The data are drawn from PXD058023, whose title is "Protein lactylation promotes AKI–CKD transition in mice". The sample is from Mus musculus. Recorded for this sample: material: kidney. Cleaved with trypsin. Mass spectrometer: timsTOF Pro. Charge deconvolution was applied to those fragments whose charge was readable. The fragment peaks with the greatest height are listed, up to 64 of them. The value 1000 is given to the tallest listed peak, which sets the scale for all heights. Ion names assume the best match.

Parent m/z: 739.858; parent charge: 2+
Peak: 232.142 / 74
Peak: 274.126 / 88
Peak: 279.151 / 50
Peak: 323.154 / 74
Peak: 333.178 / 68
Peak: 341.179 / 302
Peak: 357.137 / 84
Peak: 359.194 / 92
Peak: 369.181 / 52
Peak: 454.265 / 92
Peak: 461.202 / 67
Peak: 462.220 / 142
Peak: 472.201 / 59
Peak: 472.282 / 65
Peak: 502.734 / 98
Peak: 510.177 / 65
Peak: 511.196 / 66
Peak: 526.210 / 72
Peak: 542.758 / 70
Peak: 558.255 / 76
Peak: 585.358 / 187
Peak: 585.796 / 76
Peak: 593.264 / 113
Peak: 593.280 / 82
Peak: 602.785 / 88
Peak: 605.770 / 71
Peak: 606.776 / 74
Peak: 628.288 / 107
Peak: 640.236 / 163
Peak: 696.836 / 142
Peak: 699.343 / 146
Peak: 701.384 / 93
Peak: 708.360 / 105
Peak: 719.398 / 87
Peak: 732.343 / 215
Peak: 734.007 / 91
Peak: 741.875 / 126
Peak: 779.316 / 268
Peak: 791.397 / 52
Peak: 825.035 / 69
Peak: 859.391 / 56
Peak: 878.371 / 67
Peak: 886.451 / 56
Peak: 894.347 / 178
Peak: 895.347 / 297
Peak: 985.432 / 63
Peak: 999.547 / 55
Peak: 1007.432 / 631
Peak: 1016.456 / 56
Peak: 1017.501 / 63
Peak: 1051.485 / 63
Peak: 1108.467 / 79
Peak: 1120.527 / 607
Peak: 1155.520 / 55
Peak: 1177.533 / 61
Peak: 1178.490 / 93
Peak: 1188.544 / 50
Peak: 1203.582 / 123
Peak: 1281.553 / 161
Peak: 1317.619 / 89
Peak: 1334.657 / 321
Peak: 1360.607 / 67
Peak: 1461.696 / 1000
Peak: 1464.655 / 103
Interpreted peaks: y_3 333.178, b_3-18 341.179, b_3 359.194, b_4-18 454.265, y_4 462.220, b_4 472.282, b_5 585.358, y_5 593.264, y_7 779.316, b_8 886.451, y_8 894.347, y_9 1007.432, b_9 1017.501, y_10 1120.527, y_11-17 1317.619, y_11 1334.657
Interpretation: GSK[+86.0368]LLDDAMEADK
Est. probability: 90%
Alternatives: n/a
Mods: hydroxyisobutyrylation on K3
Formula: C61H103N15O25S
Intensity explained: 38%
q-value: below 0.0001
Source protein: Glyoxalase domain-containing protein 4 (Glod4, Q9CPV4)
Position in protein: 271-283
Residues whose order the peaks leave open: G1-S2, D7-A8, A11-K13